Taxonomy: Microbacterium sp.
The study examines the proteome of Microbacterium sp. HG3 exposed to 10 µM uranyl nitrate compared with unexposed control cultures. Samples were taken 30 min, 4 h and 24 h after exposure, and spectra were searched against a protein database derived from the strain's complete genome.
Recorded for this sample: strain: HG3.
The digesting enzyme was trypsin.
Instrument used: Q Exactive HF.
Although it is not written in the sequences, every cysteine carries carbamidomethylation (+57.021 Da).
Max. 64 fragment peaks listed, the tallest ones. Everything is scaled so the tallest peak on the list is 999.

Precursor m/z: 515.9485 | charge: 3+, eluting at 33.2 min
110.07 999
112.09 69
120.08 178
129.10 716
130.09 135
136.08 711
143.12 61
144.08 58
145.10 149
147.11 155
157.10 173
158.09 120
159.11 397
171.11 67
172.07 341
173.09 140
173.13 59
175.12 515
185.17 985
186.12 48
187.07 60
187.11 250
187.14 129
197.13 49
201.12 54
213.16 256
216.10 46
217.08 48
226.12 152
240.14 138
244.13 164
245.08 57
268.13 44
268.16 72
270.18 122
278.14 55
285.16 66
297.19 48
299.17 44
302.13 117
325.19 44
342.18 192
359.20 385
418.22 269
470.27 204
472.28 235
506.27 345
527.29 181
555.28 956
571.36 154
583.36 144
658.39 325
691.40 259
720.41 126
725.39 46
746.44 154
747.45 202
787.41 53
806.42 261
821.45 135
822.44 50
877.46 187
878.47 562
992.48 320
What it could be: {"RFGGHIGYSVIPSR": "99%"}
Modified residues: none | Elemental formula: C70H108N22O18 | Calculated monoisotopic mass: 1544.8212 Da | Precursor mass error: +1.6 ppm | Bond coverage: 9 of 13 | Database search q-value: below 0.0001 | Observed mass: 1544.824 Da | Residues the ladder does not order: R1-G4, P12-S13
Identified fragments: 110.07: Imm-H | 185.17: VI-CO internal | 555.28: b5+ | 136.08: Imm-Y | 878.47: y8+ | 175.12: y1+ | 159.11: SV-CO internal | 359.20: y3+ | 658.39: y6+ | 418.22: b4+ | 213.16: VI internal | 187.11: SV internal | 472.28: y4+ | 342.18: y3-NH3+ | 527.29: a5+ | 120.08: Imm-F | 571.36: y5+ | 821.45: y7+ | 158.09: y1-NH3+ | 112.09: Imm-R-NH3 | 171.11: IG internal | 143.12: IG-CO internal | 144.08: b2-NH3++ | 278.14: b5++ | 725.39: b7+